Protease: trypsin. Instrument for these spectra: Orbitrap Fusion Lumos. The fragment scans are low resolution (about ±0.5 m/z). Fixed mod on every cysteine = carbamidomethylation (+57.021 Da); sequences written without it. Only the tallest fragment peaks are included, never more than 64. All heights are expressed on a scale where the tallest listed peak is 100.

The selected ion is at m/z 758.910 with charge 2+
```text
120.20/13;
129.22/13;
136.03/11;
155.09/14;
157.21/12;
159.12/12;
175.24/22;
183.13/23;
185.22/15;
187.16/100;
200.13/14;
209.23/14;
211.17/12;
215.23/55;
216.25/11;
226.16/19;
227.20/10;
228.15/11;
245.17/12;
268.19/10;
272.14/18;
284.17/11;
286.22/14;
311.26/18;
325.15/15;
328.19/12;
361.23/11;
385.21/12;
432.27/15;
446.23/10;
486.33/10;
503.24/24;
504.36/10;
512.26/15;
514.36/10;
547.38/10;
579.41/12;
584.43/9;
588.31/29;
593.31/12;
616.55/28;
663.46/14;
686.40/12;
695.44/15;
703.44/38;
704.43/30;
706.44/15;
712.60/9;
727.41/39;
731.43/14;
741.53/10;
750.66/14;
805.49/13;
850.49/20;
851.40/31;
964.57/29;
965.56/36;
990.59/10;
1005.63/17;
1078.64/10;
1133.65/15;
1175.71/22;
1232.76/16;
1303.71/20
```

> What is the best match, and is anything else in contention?
TLAGPLNFSLAAGER
Estimated probability: 0.99

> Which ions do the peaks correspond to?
{"y1+ +R": 175.24, "y3+ +GE": 361.23, "y4+ +A": 432.27, "y5+ +A": 503.24, "y7+ +SL": 703.44, "y8+ +F": 850.49, "y9+ +N": 964.57, "b2+ +TL": 215.23, "b3+ +A": 286.22, "y1-H2O+": 157.21, "y5-NH3+": 486.33, "y7-NH3+": 686.40, "b3-H2O+": 268.19, "a2+": 187.16, "y6+ or y12++": 616.55, "immonium F": 120.20, "y5+ 13C": 504.36}

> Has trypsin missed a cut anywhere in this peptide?
It has none.